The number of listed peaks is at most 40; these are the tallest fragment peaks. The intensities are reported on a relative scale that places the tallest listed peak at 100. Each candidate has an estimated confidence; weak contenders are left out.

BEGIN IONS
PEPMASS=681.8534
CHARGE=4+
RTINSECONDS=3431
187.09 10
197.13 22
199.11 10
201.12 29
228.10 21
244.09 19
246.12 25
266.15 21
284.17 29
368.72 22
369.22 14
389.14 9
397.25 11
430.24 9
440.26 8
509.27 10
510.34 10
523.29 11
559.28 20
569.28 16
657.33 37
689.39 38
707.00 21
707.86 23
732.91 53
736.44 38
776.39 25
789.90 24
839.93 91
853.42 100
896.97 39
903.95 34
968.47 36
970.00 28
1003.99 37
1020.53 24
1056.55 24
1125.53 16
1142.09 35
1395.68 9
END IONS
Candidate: ASSPVTAATFITENREAQNPELLHK
Certainty: highly likely
Precursor error: -1.2 ppm
Share of listed intensity explained: 29%
Bonds covered: 8 of 24
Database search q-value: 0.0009
Taxon: Mus musculus
Stretches of unproven order: A1-V5, T6-A8, F10-I11, T12-N19, P20-E21, H24-K25
Ion assignments: b_3-18 at 228.10; y_2 at 284.17; y_6^2 at 368.72; y_3 at 397.25; y_4 at 510.34; y_6 at 736.44; y_14^2 at 839.93; y_16^2 at 970.00; y_17^2 at 1020.53; y_20^2 at 1142.09

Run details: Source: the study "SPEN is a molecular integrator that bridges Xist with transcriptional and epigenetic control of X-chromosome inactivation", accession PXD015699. organism=Mus musculus. Recorded for this sample: material: nuclear extract; extract: GFP-trap immunoprecipitate. Enzyme: trypsin. Mass spectrometer: Q Exactive HF-X. Fragmentation method: HCD.